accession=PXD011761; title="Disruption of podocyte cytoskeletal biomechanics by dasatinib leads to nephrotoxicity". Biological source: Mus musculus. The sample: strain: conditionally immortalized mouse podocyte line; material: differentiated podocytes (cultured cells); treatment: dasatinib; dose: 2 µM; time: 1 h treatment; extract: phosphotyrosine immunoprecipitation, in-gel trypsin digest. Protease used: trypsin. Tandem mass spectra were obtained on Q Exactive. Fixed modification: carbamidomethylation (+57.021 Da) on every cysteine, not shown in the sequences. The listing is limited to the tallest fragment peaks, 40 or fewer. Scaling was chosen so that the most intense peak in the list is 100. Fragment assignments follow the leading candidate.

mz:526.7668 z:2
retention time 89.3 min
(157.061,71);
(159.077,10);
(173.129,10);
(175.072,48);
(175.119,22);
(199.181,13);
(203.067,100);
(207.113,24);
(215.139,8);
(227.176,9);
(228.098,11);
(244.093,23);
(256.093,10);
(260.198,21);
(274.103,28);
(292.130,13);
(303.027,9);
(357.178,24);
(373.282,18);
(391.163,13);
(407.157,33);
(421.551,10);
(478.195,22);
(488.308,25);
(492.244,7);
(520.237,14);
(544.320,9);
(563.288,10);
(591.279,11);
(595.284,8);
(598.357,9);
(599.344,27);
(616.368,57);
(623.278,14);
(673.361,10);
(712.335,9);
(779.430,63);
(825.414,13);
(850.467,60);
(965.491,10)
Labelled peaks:
- 203.07: b2
- 779.43: y6
- 850.47: y7
- 616.37: y5
- 175.07: a2
- 407.16: internal YQD
- 274.10: b3
- 599.34: y5-NH3
- 488.31: y4
- 357.18: internal QDL
- 244.09: internal QD
- 478.20: internal DAYQ
- 260.20: y2
- 373.28: y3
- 520.24: internal YQDL
- 199.18: internal LI-CO
- 292.13: internal YQ
- 965.49: y8
- 256.09: b3-H2O
- 598.36: y5-H2O
- 227.18: internal LI
Best match: SDAYQDLIK
Estimated confidence: 0.99
Formula: C46H73N11O17
Precursor mass error: +0.4 ppm
Explained intensity: 69%
Cleavages seen: 7 of 8